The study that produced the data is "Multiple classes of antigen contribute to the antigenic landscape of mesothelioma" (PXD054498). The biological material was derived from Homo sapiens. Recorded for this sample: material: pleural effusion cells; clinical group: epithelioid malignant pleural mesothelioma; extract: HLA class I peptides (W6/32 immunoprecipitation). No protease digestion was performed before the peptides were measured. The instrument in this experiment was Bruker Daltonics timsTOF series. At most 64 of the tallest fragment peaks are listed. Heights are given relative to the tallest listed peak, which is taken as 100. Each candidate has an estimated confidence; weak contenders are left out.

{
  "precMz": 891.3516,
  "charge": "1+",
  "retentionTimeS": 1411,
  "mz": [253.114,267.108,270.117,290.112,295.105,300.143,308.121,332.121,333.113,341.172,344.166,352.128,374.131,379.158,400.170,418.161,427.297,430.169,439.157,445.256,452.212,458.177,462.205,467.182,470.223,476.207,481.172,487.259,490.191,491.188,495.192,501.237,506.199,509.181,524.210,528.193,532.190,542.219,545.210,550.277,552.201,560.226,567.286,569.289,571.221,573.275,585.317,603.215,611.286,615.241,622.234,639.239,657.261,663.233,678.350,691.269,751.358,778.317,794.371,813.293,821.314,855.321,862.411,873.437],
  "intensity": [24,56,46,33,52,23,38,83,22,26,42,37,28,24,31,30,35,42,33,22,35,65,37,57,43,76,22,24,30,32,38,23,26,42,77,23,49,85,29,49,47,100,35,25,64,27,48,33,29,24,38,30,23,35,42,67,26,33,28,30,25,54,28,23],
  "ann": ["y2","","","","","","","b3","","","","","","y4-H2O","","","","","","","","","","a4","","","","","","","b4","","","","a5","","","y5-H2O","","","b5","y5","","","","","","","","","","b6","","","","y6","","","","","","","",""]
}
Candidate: AEMYGSSF [very high, 99%]
Modified residues: none; Formula: C39H54N8O14S; Share of listed intensity explained: 25%